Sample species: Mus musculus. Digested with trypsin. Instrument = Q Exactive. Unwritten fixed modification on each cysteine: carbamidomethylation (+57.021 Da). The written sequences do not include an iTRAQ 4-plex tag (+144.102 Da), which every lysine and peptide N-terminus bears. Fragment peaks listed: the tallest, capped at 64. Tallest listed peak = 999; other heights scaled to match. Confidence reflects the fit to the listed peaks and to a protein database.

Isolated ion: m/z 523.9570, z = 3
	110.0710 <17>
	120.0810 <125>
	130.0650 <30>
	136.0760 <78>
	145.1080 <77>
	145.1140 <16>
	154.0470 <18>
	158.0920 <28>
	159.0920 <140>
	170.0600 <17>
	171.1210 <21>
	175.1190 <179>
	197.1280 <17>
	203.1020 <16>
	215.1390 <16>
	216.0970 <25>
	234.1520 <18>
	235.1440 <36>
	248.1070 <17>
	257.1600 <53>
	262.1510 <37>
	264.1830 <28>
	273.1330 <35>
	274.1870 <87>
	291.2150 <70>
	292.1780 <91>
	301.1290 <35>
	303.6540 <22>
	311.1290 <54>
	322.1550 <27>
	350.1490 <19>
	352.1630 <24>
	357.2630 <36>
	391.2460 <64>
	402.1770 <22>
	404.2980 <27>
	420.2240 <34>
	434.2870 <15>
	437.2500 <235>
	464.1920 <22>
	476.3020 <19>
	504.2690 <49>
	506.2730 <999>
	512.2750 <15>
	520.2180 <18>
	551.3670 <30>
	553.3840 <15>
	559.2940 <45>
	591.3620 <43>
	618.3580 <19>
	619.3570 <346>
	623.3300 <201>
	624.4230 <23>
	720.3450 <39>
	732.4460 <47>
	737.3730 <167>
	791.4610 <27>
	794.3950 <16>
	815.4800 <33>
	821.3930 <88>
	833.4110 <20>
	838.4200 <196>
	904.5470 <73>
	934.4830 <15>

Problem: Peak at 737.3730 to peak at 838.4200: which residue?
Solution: A difference of 101.0470 is observed; it matches threonine (T), residue mass 101.0477.

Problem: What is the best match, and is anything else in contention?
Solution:
1. FVDILTNWYVR	99%

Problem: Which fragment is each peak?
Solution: Imm-F 120.08, Imm-Y 136.08, cleaved tag 145.11, y1-17 158.09, Imm-W 159.09, y1 175.12, int LT-18 197.13, int LT 215.14, int TN 216.10, y2-17 257.16, a1 264.18, int NW-28 273.13, y2 274.19, b1 292.18, int NW 301.13, y4-17(2+) 303.65, int WY-28 322.16, int WY 350.15, b2 391.25, int TNW 402.18, y3-17 420.22, y3 437.25, int NWY 464.19, b3 506.27, a4 591.36, b4 619.36, y4 623.33, y5-17 720.35, b5 732.45, y5 737.37, b6-18 815.48, y6-17 821.39, y6 838.42, y7-17 934.48

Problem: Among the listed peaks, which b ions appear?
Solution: b1, b2, b3, b4 and b5.

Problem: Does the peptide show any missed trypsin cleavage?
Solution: Zero.